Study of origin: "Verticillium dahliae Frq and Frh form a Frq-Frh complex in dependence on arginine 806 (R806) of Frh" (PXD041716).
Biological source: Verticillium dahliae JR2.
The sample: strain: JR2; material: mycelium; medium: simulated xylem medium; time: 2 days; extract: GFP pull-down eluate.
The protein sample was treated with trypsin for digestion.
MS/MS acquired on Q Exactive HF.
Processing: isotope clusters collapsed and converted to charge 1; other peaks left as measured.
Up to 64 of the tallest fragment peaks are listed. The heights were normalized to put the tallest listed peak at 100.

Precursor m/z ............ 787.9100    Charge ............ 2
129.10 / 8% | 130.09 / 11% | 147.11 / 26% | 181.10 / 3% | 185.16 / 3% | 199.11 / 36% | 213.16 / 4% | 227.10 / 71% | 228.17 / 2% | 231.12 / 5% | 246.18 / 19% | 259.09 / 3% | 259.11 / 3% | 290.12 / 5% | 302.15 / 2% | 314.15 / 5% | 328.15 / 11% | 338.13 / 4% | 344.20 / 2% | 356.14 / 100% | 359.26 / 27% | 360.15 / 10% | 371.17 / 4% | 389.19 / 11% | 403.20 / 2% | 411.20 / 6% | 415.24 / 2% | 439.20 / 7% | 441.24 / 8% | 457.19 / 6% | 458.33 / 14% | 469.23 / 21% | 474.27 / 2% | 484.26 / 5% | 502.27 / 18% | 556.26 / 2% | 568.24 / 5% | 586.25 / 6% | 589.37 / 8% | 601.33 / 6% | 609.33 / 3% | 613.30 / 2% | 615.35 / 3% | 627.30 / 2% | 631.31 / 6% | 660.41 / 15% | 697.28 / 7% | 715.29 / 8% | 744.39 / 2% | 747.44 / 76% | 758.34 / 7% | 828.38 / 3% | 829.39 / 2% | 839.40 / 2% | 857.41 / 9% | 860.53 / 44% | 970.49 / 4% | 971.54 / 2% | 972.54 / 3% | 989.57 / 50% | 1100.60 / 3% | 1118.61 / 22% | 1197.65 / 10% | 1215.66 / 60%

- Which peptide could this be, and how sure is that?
  (-17.03)-QFTPEEISAMVLVK
ID confidence: confident, 99%

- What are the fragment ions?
  y1-H2O = 129.10, y1-NH3 = 130.09, y1 = 147.11, int. TP-H2O = 181.10, int. VL-CO = 185.16, int. TP = 199.11, int. VL = 213.16, int. PE = 227.10, y2-H2O = 228.17, a2 = 231.12, y2 = 246.18, int. EE = 259.09, b2 = 259.11, int. SAM = 290.12, int. AMV = 302.15, int. TPE = 328.15, int. PEE-H2O = 338.13, int. MVL = 344.20, int. PEE = 356.14, y3 = 359.26, b3 = 360.15, int. SAMV = 389.19, int. ISAM = 403.20, int. AMVL = 415.24, b4-H2O = 439.20, int. TPEE = 457.19, y4 = 458.33, int. PEEI = 469.23, int. PEEIS = 556.26, b5-H2O = 568.24, b5 = 586.25, y5 = 589.37, int. PEEISA = 627.30, y6 = 660.41, b6-H2O = 697.28, b6 = 715.29, y7 = 747.44, b7 = 828.38, y8 = 860.53, y9-NH3 = 972.54, y9 = 989.57, y10-H2O = 1100.60, y10 = 1118.61, y11-H2O = 1197.65, y11 = 1215.66